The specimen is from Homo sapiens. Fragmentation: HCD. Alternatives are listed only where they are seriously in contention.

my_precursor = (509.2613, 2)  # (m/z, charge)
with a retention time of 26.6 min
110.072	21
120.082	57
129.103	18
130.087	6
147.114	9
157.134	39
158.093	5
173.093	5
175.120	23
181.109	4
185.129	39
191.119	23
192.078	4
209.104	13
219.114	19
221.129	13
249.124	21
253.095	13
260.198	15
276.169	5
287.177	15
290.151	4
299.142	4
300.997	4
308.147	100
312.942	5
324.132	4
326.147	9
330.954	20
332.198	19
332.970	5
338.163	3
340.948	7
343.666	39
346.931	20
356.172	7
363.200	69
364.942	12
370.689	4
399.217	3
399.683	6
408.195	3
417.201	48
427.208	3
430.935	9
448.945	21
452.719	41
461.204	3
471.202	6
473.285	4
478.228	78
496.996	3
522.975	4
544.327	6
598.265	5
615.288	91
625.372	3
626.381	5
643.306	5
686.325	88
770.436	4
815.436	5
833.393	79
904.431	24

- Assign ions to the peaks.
  175.12 = y1+ +R | 276.17 = y2+ +T | 363.20 = y3+ +S | 478.23 = y4+ +D | 615.29 = y5+ +H | 308.15 = y5++ | 686.33 = y6+ +A | 343.67 = y6++ | 833.39 = y7+ +F | 417.20 = y7++ | 904.43 = y8+ +A | 452.72 = y8++ | 185.13 = b2+ +IA | 332.20 = b3+ +F | 158.09 = y1-NH3+ | 461.20 = y4-NH3+ | 598.27 = y5-NH3+ | 299.14 = y5-H2O++ | 408.20 = y7-H2O++ | 157.13 = a2+ | 181.11 = internal AH-CO | 191.12 = internal AF-CO | 209.10 = internal AH | 219.11 = internal AF | 253.10 = internal HD | 290.15 = internal AFA | 324.13 = internal AHD | 356.17 = internal FAH | 427.21 = internal AFAH | 471.20 = internal FAHD | 110.07 = Imm-H | 120.08 = Imm-F

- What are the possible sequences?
  IAFAHDSTR (99%)

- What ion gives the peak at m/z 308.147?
  The ion observed at m/z 308.147 is y5++. It represents the last 5 residues (HDSTR), charge 2+.

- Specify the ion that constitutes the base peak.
  For m/z 308.147, the assignment is y5++: the last 5 residues (HDSTR), charge 2+.